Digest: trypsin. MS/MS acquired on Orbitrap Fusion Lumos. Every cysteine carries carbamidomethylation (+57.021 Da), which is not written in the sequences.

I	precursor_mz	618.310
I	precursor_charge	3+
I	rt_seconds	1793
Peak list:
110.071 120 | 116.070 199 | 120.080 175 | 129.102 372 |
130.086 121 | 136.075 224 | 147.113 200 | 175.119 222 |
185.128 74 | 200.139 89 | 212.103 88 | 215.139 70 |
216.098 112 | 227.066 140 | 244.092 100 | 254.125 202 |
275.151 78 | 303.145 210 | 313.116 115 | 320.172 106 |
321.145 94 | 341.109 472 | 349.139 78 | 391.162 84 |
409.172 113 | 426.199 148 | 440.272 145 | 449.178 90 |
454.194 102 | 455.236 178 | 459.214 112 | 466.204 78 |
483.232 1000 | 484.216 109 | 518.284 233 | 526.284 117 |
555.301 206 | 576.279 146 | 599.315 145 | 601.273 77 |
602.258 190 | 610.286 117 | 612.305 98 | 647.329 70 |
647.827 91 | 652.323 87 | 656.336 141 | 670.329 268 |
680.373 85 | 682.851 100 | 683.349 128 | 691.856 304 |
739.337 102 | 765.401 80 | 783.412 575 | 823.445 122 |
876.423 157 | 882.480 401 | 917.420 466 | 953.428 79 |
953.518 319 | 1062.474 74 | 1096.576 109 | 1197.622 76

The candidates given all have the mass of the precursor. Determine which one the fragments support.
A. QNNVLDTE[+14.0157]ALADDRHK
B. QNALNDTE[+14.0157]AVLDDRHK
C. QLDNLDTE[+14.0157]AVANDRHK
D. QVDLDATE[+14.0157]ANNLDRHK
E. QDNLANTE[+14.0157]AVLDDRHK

E
Series b and y, matched ions: 4 for A, 10 for B, 4 for C, 3 for D and 13 for E.

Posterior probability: 0.90
Peak identities: 110.071 [imm H] | 129.102 [y1-H2O] | 130.086 [y1-NH3] | 147.113 [y1] | 185.128 [internal-LA] | 216.098 [a2] | 227.066 [b2-NH3] | 244.092 [b2] | 341.109 [b3-NH3] | 440.272 [y3] | 454.194 [b4-NH3] | 555.301 [y4] | 599.315 [y10^2+] | 612.305 [precursor-H2O^3+] | 647.329 [y11-H2O^2+] | 647.827 [y11-NH3^2+] | 652.323 [y5-H2O] | 656.336 [y11^2+] | 670.329 [y5] | 682.851 [y12-H2O^2+] | 683.349 [y12-NH3^2+] | 691.856 [y12^2+] | 739.337 [b7-H2O] | 765.401 [y6-H2O] | 783.412 [y6] | 882.480 [y7] | 953.428 [b9-H2O] | 953.518 [y8] | 1096.576 [y9] | 1197.622 [y10]